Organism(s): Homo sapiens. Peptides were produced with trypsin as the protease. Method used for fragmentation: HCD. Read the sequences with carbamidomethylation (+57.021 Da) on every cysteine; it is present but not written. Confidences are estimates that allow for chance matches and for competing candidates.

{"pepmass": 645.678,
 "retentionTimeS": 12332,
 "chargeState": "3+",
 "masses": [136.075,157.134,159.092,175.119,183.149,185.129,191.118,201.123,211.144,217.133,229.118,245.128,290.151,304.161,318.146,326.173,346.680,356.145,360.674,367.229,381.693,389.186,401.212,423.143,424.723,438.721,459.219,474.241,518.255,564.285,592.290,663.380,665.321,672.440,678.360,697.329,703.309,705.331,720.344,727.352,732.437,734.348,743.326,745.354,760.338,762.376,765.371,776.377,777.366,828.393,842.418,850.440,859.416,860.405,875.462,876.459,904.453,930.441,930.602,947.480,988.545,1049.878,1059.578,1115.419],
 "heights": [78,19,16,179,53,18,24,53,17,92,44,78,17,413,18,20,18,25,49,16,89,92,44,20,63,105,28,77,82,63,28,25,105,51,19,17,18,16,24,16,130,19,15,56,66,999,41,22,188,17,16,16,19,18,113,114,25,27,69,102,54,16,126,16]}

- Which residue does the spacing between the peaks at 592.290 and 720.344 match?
  Spacing 128.054 -> glutamine (Q), residue mass 128.059.

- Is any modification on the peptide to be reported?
  Yes. Modification entry: carbamylation on the N-terminus.

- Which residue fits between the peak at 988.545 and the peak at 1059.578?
  The spacing of 71.033 matches alanine (A), whose residue mass is 71.037.

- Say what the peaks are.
  y_1 +R at 175.12 | y_2 +E at 304.16 | y_4 +VD at 518.26 | y_5 +F at 665.32 | y_6 +P at 762.38 | y_6^2 at 381.69 | y_7 +L at 875.46 | y_8 +L at 988.55 | y_9 +A at 1059.58 | b_4 at 592.29 | b_5 +Q at 720.34 | b_5^2 at 360.67 | b_6 +G at 777.37 | b_6^2 at 389.19 | b_7^2 +V at 438.72 | b_8 +A at 947.48 | b_8^2 at 474.24 | y_6-NH3 at 745.35 | b_2-NH3 at 318.15 | b_5-NH3 at 703.31 | b_6-NH3 at 760.34 | b_7-NH3 at 859.42 | b_8-NH3 at 930.44 | AL-CO internal at 157.13 | LP-CO internal at 183.15 | AL internal at 185.13 | LP internal at 211.14 | PF-CO internal at 217.13 | PF internal at 245.13 | immonium Y at 136.08 | immonium W at 159.09 | y_7 13C at 876.46

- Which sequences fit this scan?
  [+43.0058]-KYAWQGVALLPFVDER (0.99)